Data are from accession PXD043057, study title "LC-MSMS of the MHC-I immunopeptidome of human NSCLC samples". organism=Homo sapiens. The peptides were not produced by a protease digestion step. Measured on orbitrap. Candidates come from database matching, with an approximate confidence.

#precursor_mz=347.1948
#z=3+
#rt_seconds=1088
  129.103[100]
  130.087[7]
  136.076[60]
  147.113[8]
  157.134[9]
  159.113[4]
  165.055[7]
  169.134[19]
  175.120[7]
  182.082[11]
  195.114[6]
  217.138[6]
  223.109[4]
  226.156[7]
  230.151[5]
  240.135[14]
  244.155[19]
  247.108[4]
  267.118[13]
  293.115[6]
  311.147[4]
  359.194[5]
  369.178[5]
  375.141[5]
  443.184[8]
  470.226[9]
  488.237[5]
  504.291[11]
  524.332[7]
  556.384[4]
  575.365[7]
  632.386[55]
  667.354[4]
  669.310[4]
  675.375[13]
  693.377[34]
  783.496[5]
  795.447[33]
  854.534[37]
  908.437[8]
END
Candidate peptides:
1. LMYGGSKRK | near certain, 99%
Theoretical neutral mass: 1038.5644 Da
Intensity explained: 48%
Backbone bonds with an ion: 4 of 8
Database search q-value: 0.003
From protein: Src-like-adapter (SLA, Q13239)
Taxon: Homo sapiens
Order not fixed by the main ion series: L1-M2, G5-R8
Annotation: 129.103 y_1-H2O, 136.076 imm(Y), 632.386 y_6, 795.447 y_7, 147.113 y_1, 130.087 y_1-NH3, 575.365 y_5, 217.138 a_2